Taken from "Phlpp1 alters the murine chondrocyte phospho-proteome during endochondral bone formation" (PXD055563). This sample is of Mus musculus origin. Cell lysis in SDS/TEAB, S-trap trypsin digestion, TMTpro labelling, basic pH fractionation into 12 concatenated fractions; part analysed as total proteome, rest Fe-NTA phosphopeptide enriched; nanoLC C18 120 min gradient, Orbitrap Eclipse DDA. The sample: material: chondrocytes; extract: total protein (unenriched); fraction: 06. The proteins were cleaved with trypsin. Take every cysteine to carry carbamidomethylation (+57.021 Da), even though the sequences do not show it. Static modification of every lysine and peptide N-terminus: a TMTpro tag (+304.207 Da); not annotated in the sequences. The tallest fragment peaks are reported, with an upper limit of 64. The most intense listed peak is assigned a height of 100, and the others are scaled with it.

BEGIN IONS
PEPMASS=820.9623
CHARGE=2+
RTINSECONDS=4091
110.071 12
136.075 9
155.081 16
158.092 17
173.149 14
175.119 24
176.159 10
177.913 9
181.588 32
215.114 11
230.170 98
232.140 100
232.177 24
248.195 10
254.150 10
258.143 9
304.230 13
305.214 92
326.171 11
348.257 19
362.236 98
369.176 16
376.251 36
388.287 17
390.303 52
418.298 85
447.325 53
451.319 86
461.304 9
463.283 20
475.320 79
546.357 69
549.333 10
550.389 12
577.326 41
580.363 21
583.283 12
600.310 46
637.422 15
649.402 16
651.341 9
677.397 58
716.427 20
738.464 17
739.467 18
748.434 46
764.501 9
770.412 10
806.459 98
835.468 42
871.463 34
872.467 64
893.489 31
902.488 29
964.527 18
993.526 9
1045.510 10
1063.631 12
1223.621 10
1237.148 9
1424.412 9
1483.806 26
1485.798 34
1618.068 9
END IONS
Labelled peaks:
  451.319 y1 +K
  580.363 y2 +E
  806.459 y4 +PE
  893.489 y5 +S
  964.527 y6 +A
  1223.621 y8 +QM
  418.298 b1 +L
  546.357 b2 +Q
  677.397 b3 +M
  748.434 b4 +A
  835.468 b5 +S
  390.303 a1
  649.402 a3
  305.214 intact tag
What it could be:
* LQMASPEEK, probability 0.99
Elemental formula: C59[13C]14H123N13[15N]4O22S | Mass error: +0.0 ppm | Bond coverage: 7 of 8 | From protein: PCI domain-containing protein 2 (Pcid2, Q8BFV2) | Residues: 41-49 | Taxon: Mus musculus